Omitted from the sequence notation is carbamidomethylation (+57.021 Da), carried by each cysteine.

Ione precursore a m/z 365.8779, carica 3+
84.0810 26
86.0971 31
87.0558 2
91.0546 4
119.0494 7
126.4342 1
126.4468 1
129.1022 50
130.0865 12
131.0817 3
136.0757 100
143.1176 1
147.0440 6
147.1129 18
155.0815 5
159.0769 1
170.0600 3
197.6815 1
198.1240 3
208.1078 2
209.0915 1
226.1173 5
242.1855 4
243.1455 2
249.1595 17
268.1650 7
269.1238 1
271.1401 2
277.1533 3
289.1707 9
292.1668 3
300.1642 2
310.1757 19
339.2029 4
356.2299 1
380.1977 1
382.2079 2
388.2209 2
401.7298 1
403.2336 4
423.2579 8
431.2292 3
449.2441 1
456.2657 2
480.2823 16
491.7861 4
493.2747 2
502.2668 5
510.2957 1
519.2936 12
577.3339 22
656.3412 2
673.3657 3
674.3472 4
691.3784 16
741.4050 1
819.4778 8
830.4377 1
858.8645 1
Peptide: YLKNPGLYK
Confidence: confident
Modified residues: none | Molecular formula: C53H82N12O13 | Calculated mass: 1094.6124 Da | Matched intensity: 86% | Backbone bonds with an ion: 7 of 8 | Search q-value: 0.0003 | Taxon: Sordaria macrospora | Observed mass: 1094.612 Da | Cleavage: one end was not made by the enzyme | Order taken from the database: Y1-L2
Ions assigned:
mz,ion
84.0810,K-NH3 immonium
86.0971,L/I immonium
87.0558,N immonium
129.1022,y1-H2O
130.0865,y1-NH3
136.0757,Y immonium
147.1129,y1
155.0815,internal PG
242.1855,internal LK
243.1455,internal KN
249.1595,a2
268.1650,internal PGL
269.1238,internal NPG
277.1533,b2
289.1707,y5^2+
292.1668,y2-H2O
300.1642,b5-NH3^2+
310.1757,y2
356.2299,internal LKN
382.2079,internal NPGL
388.2209,b3-NH3
401.7298,y7-NH3^2+
423.2579,y3
431.2292,internal PGLY
480.2823,y4
502.2668,b4-NH3
519.2936,b4
577.3339,y5
656.3412,b6-NH3
673.3657,b6
674.3472,y6-NH3
691.3784,y6
819.4778,y7

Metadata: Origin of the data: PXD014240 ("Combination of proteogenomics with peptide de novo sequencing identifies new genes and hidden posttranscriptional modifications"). Sample origin: Sordaria macrospora. Sample conditions: strain: R19027 (wild type); genotype: wild type; genome: PRJNA391581; material: mycelium; time: 7 days; medium: BMM liquid medium; method: trypsin digestion, pH 8. The digestion used trypsin.